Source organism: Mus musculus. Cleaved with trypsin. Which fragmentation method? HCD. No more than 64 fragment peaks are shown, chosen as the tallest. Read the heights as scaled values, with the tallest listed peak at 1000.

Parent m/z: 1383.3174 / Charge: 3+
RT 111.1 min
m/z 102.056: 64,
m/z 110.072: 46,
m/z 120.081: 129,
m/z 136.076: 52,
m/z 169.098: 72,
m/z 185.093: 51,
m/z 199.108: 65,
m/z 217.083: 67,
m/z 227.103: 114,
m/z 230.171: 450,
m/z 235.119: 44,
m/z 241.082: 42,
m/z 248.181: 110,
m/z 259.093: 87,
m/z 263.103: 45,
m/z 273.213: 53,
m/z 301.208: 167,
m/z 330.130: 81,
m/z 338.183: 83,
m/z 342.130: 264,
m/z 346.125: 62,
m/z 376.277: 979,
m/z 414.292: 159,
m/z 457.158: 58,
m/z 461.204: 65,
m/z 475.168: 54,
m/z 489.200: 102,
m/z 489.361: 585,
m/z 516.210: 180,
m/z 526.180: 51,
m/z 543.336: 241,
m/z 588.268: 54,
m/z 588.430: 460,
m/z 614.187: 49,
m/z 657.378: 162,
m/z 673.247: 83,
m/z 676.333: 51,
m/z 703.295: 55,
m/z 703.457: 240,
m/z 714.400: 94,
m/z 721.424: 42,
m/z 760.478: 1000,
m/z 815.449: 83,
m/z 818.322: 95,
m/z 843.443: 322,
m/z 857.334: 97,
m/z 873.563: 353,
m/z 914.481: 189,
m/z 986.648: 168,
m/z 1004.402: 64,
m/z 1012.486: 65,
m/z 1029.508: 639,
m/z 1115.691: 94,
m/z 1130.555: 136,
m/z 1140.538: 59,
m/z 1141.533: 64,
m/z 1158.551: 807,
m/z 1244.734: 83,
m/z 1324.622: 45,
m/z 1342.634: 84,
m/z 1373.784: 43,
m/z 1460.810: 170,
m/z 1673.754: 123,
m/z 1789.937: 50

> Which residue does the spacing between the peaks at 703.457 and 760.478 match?
Observed 57.021, residue mass 57.021, matched to glycine (G).

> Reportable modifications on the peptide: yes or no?
Yes, it is modified: a TMT 6/10/11-plex tag on the N-terminus, phosphorylation on S13 and a TMT 6/10/11-plex tag on K33.

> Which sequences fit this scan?
[+229.1629]-ALENGEADEPSFS[+79.9663]DPEDFVDDVSEEELLGDVLK[+229.1629] [90%]; alternatively [+229.1629]-ALENGEADEPS[+79.9663]FSDPEDFVDDVSEEELLGDVLK[+229.1629] [10%]

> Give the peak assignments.
* 102.056 = Imm-E
* 120.081 = Imm-F
* 185.093 = internal PS
* 199.108 = internal EP-CO
* 217.083 = internal SE
* 227.103 = internal EP
* 230.171 = whole tag
* 241.082 = internal EE-H2O
* 259.093 = internal EE
* 263.103 = internal DF
* 273.213 = a1
* 301.208 = b1
* 330.130 = internal VDD
* 342.130 = internal DEP
* 346.125 = internal SEE
* 376.277 = y1
* 414.292 = b2
* 457.158 = internal DPED
* 461.204 = internal EPSF
* 475.168 = internal SEEE
* 489.200 = internal PEDF
* 489.361 = y2
* 543.336 = b3
* 588.268 = internal PEDFV
* 588.430 = y3
* 614.187 = internal PSFS[+79.9663]D
* 657.378 = b4
* 703.295 = internal PEDFVD
* 703.457 = y4
* 714.400 = b5
* 760.478 = y5
* 815.449 = a6
* 843.443 = b6
* 873.563 = y6
* 914.481 = b7
* 986.648 = y7
* 1012.486 = b8-NH3
* 1029.508 = b8
* 1115.691 = y8
* 1130.555 = a9
* 1140.538 = b9-H2O
* 1141.533 = b9-NH3
* 1158.551 = b9
* 1244.734 = y9
* 1324.622 = b11-H2O
* 1342.634 = b11
* 1373.784 = y10
* 1460.810 = y11
* 1673.754 = b14-H3PO4
* 1789.937 = y14

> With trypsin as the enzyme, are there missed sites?
No, none.

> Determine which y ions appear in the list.
y1, y2, y3, y4, y5, y6, y7, y8, y9, y10, y11 and y14.

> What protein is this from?
Eukaryotic translation initiation factor 3 subunit B (Eif3b, Q8JZQ9), residues 131 to 163.

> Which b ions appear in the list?
b1, b2, b3, b4, b5, b6, b7, b8, b9 and b11.